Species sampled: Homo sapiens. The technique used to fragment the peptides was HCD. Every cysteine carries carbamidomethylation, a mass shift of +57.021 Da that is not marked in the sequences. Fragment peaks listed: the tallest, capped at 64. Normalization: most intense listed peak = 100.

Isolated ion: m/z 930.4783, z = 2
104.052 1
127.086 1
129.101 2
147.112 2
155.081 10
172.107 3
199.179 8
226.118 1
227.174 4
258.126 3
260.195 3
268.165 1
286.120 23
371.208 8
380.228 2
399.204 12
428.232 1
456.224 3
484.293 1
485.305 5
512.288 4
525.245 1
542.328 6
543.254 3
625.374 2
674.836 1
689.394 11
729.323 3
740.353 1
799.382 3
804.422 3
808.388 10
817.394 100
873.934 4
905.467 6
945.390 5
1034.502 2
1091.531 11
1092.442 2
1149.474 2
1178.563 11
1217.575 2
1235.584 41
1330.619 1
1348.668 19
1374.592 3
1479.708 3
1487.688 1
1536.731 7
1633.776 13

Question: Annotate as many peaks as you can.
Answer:
ion	m/z
imm(M)	104.052
internal PG-CO	127.086
y1-H2O+	129.101
y1+	147.112
internal PG	155.081
a2+	199.179
internal PQ	226.118
b2+	227.174
y2+	260.195
internal LPG	268.165
internal PGM	286.120
internal LPGM	399.204
internal PGMLG	456.224
a5+	484.293
y4+	485.305
b5+	512.288
y5+	542.328
internal PGMLGS	543.254
b6+	625.374
y13++	674.836
y6+	689.394
y14++	740.353
y7+	804.422
y16-H2O++	808.388
y16++	817.394
y17++	873.934
y8+	905.467
y9+	1034.502
y10+	1091.531
y11+	1178.563
y12-H2O+	1217.575
y12+	1235.584
y13+	1348.668
y14+	1479.708
y15+	1536.731
y16+	1633.776

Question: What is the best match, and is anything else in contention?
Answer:
1. LLPGMLGSGETDFGPQLK 0.99

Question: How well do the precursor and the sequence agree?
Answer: The error is -4.2 ppm, given a calculated m/z of 930.4822.

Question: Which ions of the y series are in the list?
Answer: y1, y2, y4, y5, y6, y7, y8, y9, y10, y11, y12, y13, y14, y15, y16 and y17.

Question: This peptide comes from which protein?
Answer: Serine hydrolase BPHL (BPHL, Q86WA6), residues 65 to 82.